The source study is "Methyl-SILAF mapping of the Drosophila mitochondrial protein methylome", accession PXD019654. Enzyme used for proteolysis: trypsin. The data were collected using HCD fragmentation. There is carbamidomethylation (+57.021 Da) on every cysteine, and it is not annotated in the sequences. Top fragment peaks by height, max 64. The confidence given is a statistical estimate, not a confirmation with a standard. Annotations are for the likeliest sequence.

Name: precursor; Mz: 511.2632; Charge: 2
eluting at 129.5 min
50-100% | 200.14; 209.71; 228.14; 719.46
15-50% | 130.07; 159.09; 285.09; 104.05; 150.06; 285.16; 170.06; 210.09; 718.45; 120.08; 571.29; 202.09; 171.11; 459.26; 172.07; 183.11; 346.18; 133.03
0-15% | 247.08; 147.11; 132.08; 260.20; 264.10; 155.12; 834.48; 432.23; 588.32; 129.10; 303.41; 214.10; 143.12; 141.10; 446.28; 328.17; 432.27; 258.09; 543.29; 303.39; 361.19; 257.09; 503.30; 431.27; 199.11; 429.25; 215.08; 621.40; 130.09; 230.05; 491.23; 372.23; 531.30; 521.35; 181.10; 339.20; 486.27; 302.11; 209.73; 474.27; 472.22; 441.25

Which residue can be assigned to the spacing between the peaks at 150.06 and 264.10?
The spacing comes out at 114.04. That corresponds to asparagine (N), residue mass 114.04.

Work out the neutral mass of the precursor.
Applying (m/z − 1.00728) × 2 yields 1020.512 Da.

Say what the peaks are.
  150.06 y1
  264.10 y2
  491.23 y5
  228.14 b2
  285.16 b3
  432.23 b4
  531.30 b5
  588.32 b6
  247.08 y2-NH3
  571.29 b6-NH3
  200.14 a2
  503.30 a5
  361.19 internal-GFVG
  104.05 imm(M)
  120.08 imm(F)

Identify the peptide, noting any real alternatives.
NIGFVGLGNM [confident]